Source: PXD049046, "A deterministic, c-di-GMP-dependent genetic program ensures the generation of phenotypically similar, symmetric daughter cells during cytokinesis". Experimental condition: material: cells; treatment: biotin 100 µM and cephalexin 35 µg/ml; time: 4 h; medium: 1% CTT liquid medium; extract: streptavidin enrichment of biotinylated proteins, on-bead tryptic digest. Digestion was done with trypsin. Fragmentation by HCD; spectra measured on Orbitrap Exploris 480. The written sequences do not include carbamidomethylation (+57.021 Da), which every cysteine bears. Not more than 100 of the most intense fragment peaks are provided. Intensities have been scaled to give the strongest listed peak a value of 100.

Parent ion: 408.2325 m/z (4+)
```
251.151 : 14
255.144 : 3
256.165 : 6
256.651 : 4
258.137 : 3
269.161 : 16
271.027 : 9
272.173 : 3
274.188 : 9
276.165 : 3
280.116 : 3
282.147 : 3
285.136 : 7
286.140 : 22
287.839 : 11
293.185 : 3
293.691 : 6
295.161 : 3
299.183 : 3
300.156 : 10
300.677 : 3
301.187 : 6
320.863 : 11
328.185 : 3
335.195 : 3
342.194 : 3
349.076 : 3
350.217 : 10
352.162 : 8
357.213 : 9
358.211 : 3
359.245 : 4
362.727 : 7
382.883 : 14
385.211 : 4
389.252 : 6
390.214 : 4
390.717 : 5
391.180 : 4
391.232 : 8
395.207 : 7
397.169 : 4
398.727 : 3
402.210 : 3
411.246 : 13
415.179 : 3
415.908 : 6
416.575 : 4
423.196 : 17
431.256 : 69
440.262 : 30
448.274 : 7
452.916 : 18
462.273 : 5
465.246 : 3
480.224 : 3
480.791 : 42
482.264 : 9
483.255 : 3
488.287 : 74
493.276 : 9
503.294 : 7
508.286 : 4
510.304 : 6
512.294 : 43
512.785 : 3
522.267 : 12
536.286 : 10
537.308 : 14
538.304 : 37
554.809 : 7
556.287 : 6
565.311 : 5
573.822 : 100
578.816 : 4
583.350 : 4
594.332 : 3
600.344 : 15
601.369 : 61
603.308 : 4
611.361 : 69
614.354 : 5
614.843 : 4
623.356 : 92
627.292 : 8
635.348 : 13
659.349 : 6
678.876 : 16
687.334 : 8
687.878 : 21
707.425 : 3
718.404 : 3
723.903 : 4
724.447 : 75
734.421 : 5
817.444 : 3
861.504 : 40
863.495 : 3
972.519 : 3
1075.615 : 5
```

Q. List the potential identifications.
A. ALAEVADVHLVTHVR (confidence 99%)

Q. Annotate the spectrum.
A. 251.151 = internal HL | 256.165 = b(3) | 256.651 = y(4)^2 | 274.188 = y(2) | 282.147 = internal AEV-H2O | 286.140 = internal VAD | 287.839 = y(7)^3 | 300.156 = internal AEV | 320.863 = y(8)^3 | 350.217 = internal VHL | 352.162 = internal DVH | 357.213 = a(4) | 362.727 = y(6)^2 | 382.883 = y(10)^3 | 385.211 = b(4) | 411.246 = y(3) | 415.179 = internal EVAD | 415.908 = y(11)^3 | 423.196 = internal ADVH | 431.256 = y(7)^2 | 452.916 = b(13)^3 | 465.246 = internal DVHL | 480.791 = y(8)^2 | 512.294 = y(4) | 537.308 = b(6)-H2O | 538.304 = y(9)^2 | 565.311 = y(10)-NH3^2 | 573.822 = y(10)^2 | 594.332 = y(5)-NH3 | 611.361 = y(5) | 614.354 = y(11)-H2O^2 | 614.843 = y(11)-NH3^2 | 623.356 = y(11)^2 | 687.878 = y(12)^2 | 707.425 = y(6)-NH3 | 724.447 = y(6) | 861.504 = y(7)

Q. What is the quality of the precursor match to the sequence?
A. Taking 408.2322 as the calculated m/z, the error equals +0.6 ppm.